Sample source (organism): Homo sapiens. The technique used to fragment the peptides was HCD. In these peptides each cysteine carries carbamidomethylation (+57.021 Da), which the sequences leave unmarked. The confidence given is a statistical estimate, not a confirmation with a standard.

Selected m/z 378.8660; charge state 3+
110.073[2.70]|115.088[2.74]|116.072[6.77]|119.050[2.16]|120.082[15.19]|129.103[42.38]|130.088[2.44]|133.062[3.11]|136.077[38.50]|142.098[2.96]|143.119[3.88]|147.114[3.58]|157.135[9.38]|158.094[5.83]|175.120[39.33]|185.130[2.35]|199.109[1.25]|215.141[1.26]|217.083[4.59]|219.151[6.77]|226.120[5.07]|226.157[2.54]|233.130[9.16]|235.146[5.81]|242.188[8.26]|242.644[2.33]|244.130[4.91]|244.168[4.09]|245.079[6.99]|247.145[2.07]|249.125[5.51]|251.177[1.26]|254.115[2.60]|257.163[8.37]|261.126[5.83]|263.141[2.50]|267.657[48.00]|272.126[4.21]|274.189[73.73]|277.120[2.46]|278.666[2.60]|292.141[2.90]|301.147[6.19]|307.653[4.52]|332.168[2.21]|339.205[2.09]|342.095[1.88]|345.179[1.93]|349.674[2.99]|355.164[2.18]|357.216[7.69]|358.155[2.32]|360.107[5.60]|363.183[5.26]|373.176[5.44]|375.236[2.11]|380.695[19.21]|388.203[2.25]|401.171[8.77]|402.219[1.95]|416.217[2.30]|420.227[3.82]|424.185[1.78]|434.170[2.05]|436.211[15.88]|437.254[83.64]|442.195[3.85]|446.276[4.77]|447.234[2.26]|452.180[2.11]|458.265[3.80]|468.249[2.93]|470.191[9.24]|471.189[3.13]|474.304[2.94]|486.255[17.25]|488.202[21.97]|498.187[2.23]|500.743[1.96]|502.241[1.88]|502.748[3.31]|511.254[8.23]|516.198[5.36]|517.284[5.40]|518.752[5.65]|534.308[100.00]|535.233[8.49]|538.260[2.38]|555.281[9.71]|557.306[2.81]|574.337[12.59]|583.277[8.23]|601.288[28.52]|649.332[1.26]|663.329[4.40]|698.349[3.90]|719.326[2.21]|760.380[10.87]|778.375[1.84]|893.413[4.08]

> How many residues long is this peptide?
9 residues long.

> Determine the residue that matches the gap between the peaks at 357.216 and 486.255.
Delta = 129.039; match: glutamate (E) (residue mass 129.043).

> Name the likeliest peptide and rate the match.
LKDEDPYVR - 99%

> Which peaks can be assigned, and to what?
175.12 is y1+ +R, 274.19 is y2+ +V, 437.25 is y3+ +Y, 534.31 is y4+ +P, 267.66 is y4++, 649.33 is y5+ +D, 778.38 is y6+ +E, 893.41 is y7+ +D, 511.25 is y8++ +K, 242.19 is b2+ +LK, 357.22 is b3+ +D, 486.26 is b4+ +E, 601.29 is b5+ +D, 301.15 is b5++, 349.67 is b6++ +P, 158.09 is y1-NH3+, 257.16 is y2-NH3+, 420.23 is y3-NH3+, 517.28 is y4-NH3+, 339.21 is b3-H2O+, 468.25 is b4-H2O+, 583.28 is b5-H2O+, 292.14 is b5-H2O++, 458.27 is a4+, 217.08 is DE-CO internal, 233.13 is PY-CO internal, 235.15 is YV-CO internal, 244.13 is KD internal, 245.08 is DE internal, 261.13 is PY internal, 263.14 is YV internal, 342.10 is DED-H2O internal, 355.16 is KDE-H2O internal, 360.11 is DED internal, 373.18 is KDE internal, 488.20 is KDED internal, 136.08 is imm(Y)